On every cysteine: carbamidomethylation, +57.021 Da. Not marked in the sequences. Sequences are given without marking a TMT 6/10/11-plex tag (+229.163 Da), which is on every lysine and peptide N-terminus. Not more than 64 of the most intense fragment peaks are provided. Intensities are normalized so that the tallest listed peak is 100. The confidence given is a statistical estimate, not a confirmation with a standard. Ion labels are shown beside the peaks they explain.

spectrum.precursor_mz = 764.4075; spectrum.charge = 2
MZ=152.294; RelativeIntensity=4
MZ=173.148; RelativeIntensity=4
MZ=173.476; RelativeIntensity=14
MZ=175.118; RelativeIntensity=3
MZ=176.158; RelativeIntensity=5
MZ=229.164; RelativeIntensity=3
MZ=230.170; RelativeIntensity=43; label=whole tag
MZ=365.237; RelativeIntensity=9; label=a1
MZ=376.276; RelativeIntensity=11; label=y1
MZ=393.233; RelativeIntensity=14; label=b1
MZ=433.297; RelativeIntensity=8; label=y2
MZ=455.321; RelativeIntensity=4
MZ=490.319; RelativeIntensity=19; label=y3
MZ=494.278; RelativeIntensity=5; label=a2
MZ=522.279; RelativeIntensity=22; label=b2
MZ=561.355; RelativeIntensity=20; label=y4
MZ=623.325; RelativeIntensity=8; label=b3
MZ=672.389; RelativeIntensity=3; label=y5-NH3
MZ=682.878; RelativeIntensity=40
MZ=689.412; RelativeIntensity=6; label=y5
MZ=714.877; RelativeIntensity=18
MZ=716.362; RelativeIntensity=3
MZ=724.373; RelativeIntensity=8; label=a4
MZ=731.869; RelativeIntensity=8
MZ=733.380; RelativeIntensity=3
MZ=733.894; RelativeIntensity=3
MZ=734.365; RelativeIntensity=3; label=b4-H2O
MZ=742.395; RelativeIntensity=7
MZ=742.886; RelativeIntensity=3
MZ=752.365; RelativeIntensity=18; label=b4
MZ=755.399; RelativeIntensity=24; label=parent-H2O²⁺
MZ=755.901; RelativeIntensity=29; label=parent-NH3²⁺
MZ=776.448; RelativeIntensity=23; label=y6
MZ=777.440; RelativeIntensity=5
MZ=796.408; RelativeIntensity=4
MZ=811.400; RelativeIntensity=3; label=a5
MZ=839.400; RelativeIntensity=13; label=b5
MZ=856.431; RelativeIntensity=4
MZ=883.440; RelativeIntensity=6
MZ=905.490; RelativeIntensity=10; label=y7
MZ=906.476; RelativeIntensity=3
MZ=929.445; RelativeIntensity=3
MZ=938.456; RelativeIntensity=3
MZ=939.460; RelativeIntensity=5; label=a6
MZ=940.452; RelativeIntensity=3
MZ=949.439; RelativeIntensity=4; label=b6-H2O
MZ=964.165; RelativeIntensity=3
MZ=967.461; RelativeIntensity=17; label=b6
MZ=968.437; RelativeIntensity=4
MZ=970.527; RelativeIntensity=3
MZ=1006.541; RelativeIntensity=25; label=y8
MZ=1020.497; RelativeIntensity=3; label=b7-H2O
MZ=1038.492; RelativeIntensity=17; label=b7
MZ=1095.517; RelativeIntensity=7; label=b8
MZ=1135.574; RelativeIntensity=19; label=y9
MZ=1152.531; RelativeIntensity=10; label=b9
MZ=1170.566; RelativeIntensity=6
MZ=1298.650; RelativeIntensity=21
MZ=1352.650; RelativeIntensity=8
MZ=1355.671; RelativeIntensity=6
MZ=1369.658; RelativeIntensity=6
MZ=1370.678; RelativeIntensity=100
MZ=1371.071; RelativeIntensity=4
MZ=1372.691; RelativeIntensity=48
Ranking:
1. YETESQAGGK: 0.99
PTMs: only the fixed ones; Elemental formula: C60[13C]8H108N14[15N]2O23; Mass error: +1.4 ppm; Backbone bonds with an ion: 9 of 9; Protein: SM/Sec1-family protein (CHLRE_11g467699v5, A0A2K3D7R4); Position in protein: 271-280; Taxon: Chlamydomonas reinhardtii

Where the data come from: organism=Chlamydomonas reinhardtii. Conditions of this sample: material: extracellular vesicles from culture medium. The peptides result from digestion with trypsin. Precursors were fragmented using HCD; instrument: Orbitrap Fusion.